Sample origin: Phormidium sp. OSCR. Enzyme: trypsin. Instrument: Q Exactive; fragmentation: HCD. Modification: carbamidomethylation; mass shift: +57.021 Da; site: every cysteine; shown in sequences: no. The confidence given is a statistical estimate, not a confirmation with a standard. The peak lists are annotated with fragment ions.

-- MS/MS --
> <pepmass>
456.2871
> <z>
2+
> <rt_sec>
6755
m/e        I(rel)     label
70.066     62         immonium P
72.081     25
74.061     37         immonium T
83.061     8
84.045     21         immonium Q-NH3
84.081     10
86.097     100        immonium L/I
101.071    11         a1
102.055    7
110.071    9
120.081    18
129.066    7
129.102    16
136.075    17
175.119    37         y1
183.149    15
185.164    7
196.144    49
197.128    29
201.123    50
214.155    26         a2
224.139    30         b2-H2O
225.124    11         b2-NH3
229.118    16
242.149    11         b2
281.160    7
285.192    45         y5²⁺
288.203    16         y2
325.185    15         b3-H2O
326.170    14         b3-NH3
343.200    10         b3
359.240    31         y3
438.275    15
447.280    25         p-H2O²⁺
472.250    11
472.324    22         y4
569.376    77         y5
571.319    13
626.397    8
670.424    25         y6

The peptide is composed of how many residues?
The peptide has 8 residues.

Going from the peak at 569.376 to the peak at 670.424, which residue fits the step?
The residue matching the gap of 101.048 is threonine (T), residue mass 101.048.

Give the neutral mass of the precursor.
First m/z − 1.00728, then × 2: 910.560 Da.

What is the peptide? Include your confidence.
QLTPLALR, very strong

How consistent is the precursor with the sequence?
The theoretical value, m/z 456.2873, yields a relative error of -0.4 ppm.

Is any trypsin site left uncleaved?
None.

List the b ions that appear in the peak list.
b2 and b3.

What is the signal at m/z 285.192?
For m/z 285.192, the assignment is y5²⁺: the last 5 residues (PLALR), charge 2+.